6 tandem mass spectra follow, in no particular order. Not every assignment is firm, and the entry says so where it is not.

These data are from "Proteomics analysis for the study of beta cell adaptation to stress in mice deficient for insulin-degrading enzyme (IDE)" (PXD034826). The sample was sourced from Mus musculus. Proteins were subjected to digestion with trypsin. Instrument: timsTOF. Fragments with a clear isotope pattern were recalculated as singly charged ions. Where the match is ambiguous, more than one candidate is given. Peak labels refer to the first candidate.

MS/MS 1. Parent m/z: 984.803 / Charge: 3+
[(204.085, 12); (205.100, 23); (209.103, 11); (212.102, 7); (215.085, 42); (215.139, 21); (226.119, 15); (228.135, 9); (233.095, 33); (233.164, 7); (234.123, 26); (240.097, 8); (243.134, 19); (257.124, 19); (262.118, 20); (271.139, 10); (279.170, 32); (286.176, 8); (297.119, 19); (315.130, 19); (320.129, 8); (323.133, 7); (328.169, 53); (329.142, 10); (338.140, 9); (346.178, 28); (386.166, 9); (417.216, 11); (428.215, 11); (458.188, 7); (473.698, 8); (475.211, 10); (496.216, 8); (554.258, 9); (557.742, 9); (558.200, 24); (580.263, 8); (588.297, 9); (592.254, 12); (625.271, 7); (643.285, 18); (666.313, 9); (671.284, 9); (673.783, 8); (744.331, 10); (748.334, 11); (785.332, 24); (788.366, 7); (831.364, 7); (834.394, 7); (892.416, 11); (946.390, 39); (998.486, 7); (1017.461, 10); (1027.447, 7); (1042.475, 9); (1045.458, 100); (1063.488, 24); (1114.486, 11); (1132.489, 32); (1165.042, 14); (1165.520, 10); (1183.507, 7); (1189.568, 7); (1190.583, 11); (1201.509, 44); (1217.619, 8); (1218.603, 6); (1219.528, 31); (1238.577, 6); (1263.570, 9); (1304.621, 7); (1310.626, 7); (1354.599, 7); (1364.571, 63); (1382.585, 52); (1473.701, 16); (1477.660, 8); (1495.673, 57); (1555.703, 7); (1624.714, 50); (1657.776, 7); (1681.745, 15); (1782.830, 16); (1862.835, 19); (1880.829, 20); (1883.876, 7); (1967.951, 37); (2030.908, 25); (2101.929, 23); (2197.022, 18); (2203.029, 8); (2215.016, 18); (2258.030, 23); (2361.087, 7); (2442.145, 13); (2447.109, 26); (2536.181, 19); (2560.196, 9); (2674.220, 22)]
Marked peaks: {"279.170": "y2", "1063.488": "y9", "1189.568": "y21²⁺", "2536.181": "y23", "233.095": "b2", "346.178": "b3", "417.216": "b4", "892.416": "b9", "1304.621": "b13", "2203.029": "b21", "2447.109": "b23", "2560.196": "b24", "2674.220": "b25", "2361.087": "y21-NH3", "215.085": "b2-H2O", "328.169": "b3-H2O", "205.100": "a2", "286.176": "internal-TIA", "558.200": "internal-PSEED", "671.284": "internal-PSEEDI"}
Top candidate: MTIAGTTDTPTDVTHHPIPSEEDINFI
Certainty: 0.90
Other candidates: none in contention

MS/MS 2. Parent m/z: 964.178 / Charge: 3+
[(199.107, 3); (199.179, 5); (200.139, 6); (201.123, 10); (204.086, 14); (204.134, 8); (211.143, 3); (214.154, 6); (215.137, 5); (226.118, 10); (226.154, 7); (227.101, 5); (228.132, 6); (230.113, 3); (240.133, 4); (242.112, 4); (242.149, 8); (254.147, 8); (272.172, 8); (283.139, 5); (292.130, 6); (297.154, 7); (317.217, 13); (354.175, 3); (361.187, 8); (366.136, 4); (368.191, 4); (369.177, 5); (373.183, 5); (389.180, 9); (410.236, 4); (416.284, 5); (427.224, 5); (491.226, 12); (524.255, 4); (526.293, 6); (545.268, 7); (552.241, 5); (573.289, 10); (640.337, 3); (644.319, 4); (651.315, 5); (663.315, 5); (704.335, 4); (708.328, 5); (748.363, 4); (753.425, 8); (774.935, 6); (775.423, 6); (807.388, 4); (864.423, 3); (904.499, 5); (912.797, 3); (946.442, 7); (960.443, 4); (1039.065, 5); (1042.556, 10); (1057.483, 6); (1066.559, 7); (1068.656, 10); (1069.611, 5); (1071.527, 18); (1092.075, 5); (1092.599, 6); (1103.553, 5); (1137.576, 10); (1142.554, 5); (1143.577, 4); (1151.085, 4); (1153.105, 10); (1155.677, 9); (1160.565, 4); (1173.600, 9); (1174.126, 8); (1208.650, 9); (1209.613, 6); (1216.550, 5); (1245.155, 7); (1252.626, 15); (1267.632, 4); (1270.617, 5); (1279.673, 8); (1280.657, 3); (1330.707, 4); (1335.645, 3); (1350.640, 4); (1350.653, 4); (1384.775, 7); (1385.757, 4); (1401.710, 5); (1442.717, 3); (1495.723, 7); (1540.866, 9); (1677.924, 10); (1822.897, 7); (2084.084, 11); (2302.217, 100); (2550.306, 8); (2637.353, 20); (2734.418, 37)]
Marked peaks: {"204.134": "y2", "317.217": "y3", "416.284": "y4", "1068.656": "y10", "1155.677": "y11", "1384.775": "y13", "1540.866": "y15", "1677.924": "y16", "2084.084": "y20", "1042.556": "y20²⁺", "1092.075": "y21²⁺", "2550.306": "y24", "2637.353": "y25", "2734.418": "y26", "254.147": "b2", "545.268": "b5", "708.328": "b6", "807.388": "b7", "864.423": "b8", "1350.653": "b12", "704.335": "b13²⁺", "1822.897": "b17", "226.154": "a2", "242.112": "internal-PSG", "292.130": "internal-SGF", "389.180": "internal-PSGF", "552.241": "internal-PSGFY", "651.315": "internal-PSGFYV"}
Top candidate: (cam)-VPSGFYVGSYVHGVTQSPSLQNLVLGK
Certainty: 0.80
Other candidates: none in contention

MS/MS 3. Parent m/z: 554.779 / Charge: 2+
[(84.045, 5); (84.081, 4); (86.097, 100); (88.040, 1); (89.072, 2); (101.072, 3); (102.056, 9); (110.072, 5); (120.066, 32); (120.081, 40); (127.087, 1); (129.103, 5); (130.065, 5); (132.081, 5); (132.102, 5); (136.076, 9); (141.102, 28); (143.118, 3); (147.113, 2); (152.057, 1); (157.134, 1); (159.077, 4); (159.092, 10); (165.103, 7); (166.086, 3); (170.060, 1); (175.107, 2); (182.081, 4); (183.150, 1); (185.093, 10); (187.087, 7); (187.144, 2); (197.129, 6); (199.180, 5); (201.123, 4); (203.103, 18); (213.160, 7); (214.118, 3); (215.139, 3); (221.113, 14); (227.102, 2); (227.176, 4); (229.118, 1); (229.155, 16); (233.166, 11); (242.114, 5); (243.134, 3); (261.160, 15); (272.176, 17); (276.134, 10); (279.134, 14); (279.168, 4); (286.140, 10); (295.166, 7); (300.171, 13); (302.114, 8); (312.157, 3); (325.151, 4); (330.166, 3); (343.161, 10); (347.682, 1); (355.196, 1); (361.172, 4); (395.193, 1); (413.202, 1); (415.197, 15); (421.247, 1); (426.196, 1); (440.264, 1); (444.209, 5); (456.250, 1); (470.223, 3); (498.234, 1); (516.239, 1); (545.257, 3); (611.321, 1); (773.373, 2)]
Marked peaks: {"120.066": "y1", "221.113": "y2", "300.171": "b2", "415.197": "b3", "102.056": "y1-H2O", "203.103": "y2-H2O", "361.172": "y4-H2O", "611.321": "b5-H2O", "272.176": "a2", "312.157": "internal-DLT-H2O", "330.166": "internal-DLT", "86.097": "imm L/I", "88.040": "imm D", "159.092": "imm W"}
Top candidate: LWDLTTGTTT
Certainty: 0.40
Other candidates: none in contention

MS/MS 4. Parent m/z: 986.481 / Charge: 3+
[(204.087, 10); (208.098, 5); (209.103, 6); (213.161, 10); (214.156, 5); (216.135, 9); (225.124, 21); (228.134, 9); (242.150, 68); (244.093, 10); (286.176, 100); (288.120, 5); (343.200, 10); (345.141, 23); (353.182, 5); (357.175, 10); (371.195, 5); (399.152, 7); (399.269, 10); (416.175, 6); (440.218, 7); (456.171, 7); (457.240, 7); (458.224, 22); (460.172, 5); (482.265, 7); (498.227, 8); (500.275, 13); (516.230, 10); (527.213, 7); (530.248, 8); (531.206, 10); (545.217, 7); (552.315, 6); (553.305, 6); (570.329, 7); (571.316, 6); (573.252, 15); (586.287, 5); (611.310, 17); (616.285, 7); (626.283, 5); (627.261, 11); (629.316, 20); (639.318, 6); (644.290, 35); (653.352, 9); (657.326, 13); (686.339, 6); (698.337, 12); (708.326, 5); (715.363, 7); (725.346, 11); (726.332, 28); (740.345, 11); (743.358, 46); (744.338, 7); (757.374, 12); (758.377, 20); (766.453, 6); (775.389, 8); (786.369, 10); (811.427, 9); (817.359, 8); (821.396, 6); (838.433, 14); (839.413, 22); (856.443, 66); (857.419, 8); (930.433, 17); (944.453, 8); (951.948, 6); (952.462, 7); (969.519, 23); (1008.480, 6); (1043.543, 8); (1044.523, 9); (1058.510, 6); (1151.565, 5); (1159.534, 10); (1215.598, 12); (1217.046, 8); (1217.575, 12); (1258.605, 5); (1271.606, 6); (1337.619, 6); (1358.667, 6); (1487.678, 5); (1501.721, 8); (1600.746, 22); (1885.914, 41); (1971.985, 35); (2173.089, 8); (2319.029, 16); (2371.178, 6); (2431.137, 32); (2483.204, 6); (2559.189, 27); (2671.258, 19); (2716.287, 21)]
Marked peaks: {"286.176": "y3", "1043.543": "y10", "1215.598": "y12", "1501.721": "y15", "1885.914": "y18", "2716.287": "y26", "1358.667": "y26²⁺", "242.150": "b2", "343.200": "b3", "458.224": "b4", "586.287": "b5", "657.326": "b6", "786.369": "b7", "757.374": "b14²⁺", "2559.189": "b24", "2483.204": "y24-NH3", "225.124": "b2-NH3", "440.218": "b4-H2O", "639.318": "b6-H2O", "1151.565": "b11-H2O", "214.156": "a2", "288.120": "internal-EAS", "345.141": "internal-QTD"}
Top candidate: LQTDQAEASKPTWGTQGDFSTTHALPAV
Certainty: 0.90
Other candidates: none in contention

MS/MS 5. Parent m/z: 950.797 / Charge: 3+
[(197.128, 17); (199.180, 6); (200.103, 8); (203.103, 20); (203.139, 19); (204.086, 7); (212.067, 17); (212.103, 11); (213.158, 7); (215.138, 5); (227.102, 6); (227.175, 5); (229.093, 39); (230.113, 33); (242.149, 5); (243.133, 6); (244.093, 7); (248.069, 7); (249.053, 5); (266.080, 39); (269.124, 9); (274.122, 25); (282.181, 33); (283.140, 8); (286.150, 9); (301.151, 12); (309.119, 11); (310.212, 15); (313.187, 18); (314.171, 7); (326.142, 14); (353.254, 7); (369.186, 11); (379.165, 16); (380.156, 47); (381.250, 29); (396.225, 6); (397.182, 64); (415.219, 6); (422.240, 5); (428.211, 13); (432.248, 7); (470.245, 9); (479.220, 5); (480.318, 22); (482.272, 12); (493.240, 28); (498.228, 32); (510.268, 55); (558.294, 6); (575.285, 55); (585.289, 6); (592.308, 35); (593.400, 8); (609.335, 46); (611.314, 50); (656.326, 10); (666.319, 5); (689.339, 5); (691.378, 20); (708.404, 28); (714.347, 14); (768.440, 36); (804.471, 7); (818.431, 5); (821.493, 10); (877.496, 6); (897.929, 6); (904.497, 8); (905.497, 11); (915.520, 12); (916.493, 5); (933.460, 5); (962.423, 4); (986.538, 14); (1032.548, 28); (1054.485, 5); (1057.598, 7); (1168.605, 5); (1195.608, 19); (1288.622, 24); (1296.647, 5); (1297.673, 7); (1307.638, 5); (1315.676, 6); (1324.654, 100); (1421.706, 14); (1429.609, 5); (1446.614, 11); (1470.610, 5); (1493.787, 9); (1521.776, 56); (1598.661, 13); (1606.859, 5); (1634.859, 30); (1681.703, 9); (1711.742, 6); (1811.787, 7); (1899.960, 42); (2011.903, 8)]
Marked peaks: {"203.139": "y2", "432.248": "y4", "1054.485": "y10", "1446.614": "y13", "229.093": "b2", "326.142": "b3", "397.182": "b4", "510.268": "b5", "609.335": "b6", "708.404": "b7", "821.493": "b8", "313.187": "y3-H2O", "314.171": "y3-NH3", "415.219": "y4-NH3", "1429.609": "y13-NH3", "2011.903": "y19-H2O", "212.067": "b2-NH3", "309.119": "b3-NH3", "379.165": "b4-H2O", "380.156": "b4-NH3", "493.240": "b5-NH3", "592.308": "b6-NH3", "691.378": "b7-NH3", "804.471": "b8-NH3", "369.186": "a4", "482.272": "a5", "212.103": "internal-GAT-H2O", "230.113": "internal-GAT", "244.093": "internal-DGA", "282.181": "internal-PAI", "283.140": "internal-NPA", "301.151": "internal-ATQ", "381.250": "internal-PAIV", "396.225": "internal-NPAI", "480.318": "internal-PAIVV", "593.400": "internal-PAIVVI"}
Top candidate: NNPAIVVIGNNGQINYDHQNDGATQAL
Certainty: 0.90
Other candidates: none in contention

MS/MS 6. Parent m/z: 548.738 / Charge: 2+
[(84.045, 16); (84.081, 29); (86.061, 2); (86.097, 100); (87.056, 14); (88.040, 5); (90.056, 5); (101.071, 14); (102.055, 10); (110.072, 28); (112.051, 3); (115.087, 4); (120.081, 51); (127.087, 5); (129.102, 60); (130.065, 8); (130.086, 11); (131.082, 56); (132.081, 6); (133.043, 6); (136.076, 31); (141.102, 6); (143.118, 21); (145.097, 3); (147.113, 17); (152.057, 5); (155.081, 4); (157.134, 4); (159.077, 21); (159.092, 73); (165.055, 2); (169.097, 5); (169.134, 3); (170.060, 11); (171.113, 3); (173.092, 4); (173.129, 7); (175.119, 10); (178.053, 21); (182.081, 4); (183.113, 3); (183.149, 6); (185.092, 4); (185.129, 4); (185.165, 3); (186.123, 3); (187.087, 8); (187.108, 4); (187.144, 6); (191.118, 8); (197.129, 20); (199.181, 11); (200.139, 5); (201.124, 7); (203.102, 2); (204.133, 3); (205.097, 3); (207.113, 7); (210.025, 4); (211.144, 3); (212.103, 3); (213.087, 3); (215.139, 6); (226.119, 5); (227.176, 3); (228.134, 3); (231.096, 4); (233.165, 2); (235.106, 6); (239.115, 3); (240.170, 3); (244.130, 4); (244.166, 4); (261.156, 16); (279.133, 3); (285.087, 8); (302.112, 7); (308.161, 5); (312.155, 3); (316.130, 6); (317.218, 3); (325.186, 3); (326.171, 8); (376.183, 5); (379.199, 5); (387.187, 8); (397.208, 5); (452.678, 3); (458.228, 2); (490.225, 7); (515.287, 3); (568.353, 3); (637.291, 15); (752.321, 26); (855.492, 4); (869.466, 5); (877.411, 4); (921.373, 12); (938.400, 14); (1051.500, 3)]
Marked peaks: {"147.113": "y1", "261.156": "y2", "376.183": "y3", "490.225": "y4", "637.291": "y5", "752.321": "y6", "938.400": "y7", "159.077": "b2", "129.102": "y1-H2O", "130.086": "y1-NH3", "244.130": "y2-NH3", "921.373": "y7-NH3", "131.082": "a2", "84.081": "imm K-NH3", "87.056": "imm N", "88.040": "imm D", "120.081": "imm F", "159.092": "imm W"}
Top candidate: SAWDFNDNK
Certainty: 0.99
Other candidates: none in contention